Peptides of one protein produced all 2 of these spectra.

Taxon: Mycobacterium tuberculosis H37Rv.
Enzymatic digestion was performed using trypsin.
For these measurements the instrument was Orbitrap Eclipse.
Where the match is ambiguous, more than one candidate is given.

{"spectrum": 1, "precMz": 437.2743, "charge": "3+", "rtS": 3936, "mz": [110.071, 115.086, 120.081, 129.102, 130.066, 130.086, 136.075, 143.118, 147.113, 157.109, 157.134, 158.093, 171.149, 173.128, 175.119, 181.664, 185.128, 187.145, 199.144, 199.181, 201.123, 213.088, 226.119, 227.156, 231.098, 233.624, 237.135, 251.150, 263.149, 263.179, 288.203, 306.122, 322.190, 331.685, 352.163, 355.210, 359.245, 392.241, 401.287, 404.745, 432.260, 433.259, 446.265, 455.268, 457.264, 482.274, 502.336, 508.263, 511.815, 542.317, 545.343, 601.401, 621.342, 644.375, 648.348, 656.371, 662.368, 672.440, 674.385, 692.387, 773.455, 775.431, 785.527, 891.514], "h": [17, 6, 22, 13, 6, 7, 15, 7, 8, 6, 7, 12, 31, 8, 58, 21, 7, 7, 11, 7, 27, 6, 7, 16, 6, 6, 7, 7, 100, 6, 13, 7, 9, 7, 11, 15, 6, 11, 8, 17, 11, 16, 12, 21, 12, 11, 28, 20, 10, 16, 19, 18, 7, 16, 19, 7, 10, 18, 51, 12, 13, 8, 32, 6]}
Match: RRPDIAVTILR
Confidence: 99%
Peak assignments:
175.119  y(1)+
288.203  y(2)+
401.287  y(3)+
502.336  y(4)+
601.401  y(5)+
672.440  y(6)+
785.527  y(7)+
157.109  b(2)++
263.149  b(4)++
355.210  b(6)++
404.745  b(7)++
455.268  b(8)++
511.815  b(9)++
158.093  y(1)-NH3+
508.263  b(4)-NH3+
621.342  b(5)-NH3+
692.387  b(6)-NH3+
891.514  b(8)-H2O+
446.265  b(8)-H2O++
157.134  internal IA-CO
173.128  internal VT-CO
185.128  internal IA
201.123  internal VT
213.088  internal PD
482.274  internal RPDI

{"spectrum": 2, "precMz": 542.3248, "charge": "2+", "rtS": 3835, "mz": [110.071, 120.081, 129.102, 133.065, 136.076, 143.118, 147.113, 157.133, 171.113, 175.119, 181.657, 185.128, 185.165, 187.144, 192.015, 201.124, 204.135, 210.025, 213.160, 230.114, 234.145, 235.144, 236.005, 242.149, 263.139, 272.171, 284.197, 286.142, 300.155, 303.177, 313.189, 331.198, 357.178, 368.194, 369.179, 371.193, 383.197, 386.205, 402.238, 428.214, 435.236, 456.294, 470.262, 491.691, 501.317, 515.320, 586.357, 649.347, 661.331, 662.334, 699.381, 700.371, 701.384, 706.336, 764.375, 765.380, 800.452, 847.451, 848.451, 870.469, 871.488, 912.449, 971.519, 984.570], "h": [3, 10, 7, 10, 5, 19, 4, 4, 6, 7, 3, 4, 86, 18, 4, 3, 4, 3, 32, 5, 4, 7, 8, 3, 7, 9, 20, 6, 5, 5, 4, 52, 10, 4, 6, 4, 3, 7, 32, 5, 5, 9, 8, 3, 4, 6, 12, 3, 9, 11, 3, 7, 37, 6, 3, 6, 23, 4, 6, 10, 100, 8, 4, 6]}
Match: VIAVDAIAPSK
Confidence: 99%
Peak assignments:
147.113  y(1)+
234.145  y(2)+
331.198  y(3)+
402.238  y(4)+
515.320  y(5)+
586.357  y(6)+
701.384  y(7)+
800.452  y(8)+
871.488  y(9)+
984.570  y(10)+
213.160  b(2)+
284.197  b(3)+
129.102  y(1)-H2O+
313.189  y(3)-H2O+
185.165  a(2)+
143.118  internal AV-CO
157.133  internal IA-CO
171.113  internal AV
185.128  internal IA
286.142  internal AVD
300.155  internal DAI
357.178  internal AVDA
371.193  internal DAIA

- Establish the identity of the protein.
  Uncharacterized protein Rv0501 (Rv0501, P9WKT3).

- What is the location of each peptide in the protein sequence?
  VIAVDAIAPSK (52-62), RRPDIAVTILR (187-197).

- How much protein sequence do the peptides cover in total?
  Of the 376 residues in the protein, the peptides cover 22, or 6%.